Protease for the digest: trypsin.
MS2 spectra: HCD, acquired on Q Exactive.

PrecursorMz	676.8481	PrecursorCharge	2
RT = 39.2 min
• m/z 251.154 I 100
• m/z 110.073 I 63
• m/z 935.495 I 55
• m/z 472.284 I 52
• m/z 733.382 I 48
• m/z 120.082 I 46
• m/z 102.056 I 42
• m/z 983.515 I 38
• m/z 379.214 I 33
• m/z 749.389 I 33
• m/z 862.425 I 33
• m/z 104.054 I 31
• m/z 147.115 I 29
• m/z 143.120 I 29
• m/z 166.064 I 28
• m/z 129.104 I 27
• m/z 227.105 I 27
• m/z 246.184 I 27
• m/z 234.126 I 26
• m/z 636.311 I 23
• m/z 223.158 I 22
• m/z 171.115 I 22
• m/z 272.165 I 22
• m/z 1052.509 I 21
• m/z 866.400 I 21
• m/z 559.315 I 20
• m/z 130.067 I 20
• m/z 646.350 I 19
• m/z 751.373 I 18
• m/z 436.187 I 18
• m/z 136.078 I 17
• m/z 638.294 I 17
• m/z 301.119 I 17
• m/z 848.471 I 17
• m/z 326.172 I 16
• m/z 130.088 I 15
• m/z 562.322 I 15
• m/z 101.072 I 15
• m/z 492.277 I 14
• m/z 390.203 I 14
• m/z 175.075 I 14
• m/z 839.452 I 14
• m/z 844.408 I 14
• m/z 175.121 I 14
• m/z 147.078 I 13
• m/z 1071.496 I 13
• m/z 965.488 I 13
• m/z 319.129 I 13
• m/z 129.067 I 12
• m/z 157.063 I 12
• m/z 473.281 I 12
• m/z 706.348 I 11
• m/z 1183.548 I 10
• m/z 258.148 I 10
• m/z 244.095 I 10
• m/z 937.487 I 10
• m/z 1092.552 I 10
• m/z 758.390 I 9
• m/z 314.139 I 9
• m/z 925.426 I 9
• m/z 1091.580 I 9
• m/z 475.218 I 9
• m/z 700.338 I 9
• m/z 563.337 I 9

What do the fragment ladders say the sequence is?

For precursor m/z 676.8481 and charge 2+: neutral mass 1351.682 Da.

y series, reading in from the C-terminus, initial value water plus a proton (19.018):
y1 147.115: +128.097 = K
y3 436.187: +289.072 = tentatively C(+57.02) + E, order unknown
y5 636.311: +200.124 = tentatively L/I + S, or T + V, order unknown
y6 749.389: +113.078 = L/I
y7 848.471: +99.082 = V
y8 935.495: +87.024 = S
y 1091.580: +156.085 = tentatively R, or G + V, order unknown
Interval from the last y ion to the full peptide (MH+): 261.11 = tentatively F + N, order unknown

b ladder as read from the N-terminus, with a proton (1.007) as the base:
b2 175.075: +174.068 = possibly S + S
b4 319.129: +144.054 = tentatively G + S, order unknown

b 175.075 plus y 1091.580 differs from the neutral mass plus two protons by 87.04 = S
b 319.129 plus y 1091.580 differs from the neutral mass plus two protons by 57.01 = G
b 319.129 plus y 935.495 differs from the neutral mass plus two protons by 99.07 = V

Result: <174.068>SGVSVL<200.124><289.072>K, incomplete where a mass is shown. L stands for leucine or isoleucine, which have the same mass.

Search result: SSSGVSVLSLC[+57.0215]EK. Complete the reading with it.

SS weighs 174.064, for the gap of 174.068.
SL weighs 200.116, for the gap of 200.124.
C[+57.0215]E weighs 289.073, for the gap of 289.072.
Calculated mass 1351.665 Da; observed 1351.682 Da.

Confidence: almost certain, 99%
Peak assignments:
imm E: 102.056
y1-H2O: 129.104
y1-NH3: 130.088
a2: 147.078
y1: 147.115
b2-H2O: 157.063
b2: 175.075
b3-H2O: 244.095
y2-H2O: 258.148
b4-H2O: 301.119
b4: 319.129
y3: 436.187
y5: 636.311
y6: 749.389
y7: 848.471
y8: 935.495
y10: 1091.580